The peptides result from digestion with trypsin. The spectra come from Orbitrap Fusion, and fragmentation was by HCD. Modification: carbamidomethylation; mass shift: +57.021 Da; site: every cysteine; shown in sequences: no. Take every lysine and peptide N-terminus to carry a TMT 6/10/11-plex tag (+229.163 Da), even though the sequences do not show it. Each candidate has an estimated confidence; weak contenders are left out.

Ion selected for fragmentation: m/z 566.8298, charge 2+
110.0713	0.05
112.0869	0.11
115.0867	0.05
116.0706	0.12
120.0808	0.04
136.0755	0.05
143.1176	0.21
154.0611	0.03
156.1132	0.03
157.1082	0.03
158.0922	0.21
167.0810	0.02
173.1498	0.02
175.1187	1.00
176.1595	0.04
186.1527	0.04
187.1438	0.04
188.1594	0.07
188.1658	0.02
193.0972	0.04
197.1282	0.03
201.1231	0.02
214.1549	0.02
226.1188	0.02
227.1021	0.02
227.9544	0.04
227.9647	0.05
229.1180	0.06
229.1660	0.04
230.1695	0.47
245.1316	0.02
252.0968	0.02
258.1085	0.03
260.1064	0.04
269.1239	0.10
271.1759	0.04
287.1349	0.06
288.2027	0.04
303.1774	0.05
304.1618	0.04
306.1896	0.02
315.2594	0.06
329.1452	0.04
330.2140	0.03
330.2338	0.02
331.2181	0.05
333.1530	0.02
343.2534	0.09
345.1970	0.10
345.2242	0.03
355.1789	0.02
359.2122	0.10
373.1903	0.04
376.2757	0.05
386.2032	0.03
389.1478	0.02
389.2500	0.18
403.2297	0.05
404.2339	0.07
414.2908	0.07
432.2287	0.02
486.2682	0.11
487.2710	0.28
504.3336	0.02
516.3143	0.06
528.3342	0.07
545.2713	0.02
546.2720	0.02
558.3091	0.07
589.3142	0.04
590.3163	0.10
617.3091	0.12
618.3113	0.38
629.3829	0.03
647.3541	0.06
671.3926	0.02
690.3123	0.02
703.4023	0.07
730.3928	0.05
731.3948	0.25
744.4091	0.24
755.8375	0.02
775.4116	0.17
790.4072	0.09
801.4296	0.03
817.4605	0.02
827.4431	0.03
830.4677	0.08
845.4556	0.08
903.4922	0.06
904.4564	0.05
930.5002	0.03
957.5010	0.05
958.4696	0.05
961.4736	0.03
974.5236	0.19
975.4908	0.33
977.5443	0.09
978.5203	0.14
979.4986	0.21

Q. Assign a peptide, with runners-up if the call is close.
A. LANTDTIR
Confidence in the match: confident, 99%
Runners-up: nothing close

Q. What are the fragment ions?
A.
Imm-R-NH3	112.0869
y1-H2O	157.1082
y1-NH3	158.0922
y1	175.1187
intact tag	230.1695
int ANT-H2O	269.1239
y2-NH3	271.1759
int ANT	287.1349
y2	288.2027
a1	315.2594
b1	343.2534
y3	389.2500
b2	414.2908
y4-H2O	486.2682
b3	528.3342
b4	629.3829
b5	744.4091
y7	790.4072
a6	817.4605
b6-H2O	827.4431
b6	845.4556